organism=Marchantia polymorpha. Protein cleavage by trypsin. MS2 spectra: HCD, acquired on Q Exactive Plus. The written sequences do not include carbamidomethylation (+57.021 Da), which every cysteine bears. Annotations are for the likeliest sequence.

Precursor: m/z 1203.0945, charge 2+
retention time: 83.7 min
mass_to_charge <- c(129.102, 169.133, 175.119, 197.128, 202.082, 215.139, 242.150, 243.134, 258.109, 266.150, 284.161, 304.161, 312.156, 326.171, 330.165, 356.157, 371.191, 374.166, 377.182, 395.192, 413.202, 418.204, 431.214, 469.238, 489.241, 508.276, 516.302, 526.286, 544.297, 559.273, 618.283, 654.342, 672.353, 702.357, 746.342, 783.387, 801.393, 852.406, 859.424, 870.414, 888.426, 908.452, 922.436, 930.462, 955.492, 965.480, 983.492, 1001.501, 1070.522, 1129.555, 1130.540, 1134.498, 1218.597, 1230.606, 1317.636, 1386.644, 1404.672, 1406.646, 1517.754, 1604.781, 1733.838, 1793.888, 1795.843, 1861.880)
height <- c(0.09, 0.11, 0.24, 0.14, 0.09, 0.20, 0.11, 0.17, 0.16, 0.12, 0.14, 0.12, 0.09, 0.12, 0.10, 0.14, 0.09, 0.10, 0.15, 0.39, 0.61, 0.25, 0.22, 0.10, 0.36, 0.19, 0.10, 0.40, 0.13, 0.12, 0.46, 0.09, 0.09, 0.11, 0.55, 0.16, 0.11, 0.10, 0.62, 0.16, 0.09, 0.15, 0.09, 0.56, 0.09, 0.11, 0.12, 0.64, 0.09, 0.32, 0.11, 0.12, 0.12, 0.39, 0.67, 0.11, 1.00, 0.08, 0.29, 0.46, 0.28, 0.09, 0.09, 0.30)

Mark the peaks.
175.119  y1 +R
304.161  y2 +E
418.204  y3 +N
489.241  y4 +A
618.283  y5 +E
746.342  y6 +Q
859.424  y7 +L
930.462  y8 +A
1129.555  y10 +QA
1230.606  y11 +T
1317.636  y12 +S
1517.754  y14 +LS
1604.781  y15 +S
1733.838  y16 +E
1861.880  y17 +Q
243.134  b2 +EI
330.165  b3 +S
431.214  b4 +T
544.297  b5 +I
672.353  b6 +Q
801.393  b7 +E
888.426  b8 +S
1404.672  b13
922.436  y17-H2O 2+
312.156  b3-H2O
413.202  b4-H2O
526.286  b5-H2O
654.342  b6-H2O
783.387  b7-H2O
870.414  b8-H2O
215.139  a2
516.302  a5
242.150  internal-IQ
258.109  internal-QE
371.191  internal-IQE

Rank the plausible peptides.
#1 EISTIQESLSSTQAALQEANER	firm, 99%

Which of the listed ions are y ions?
y1, y2, y3, y4, y5, y6, y7, y8, y10, y11, y12, y14, y15, y16 and y17.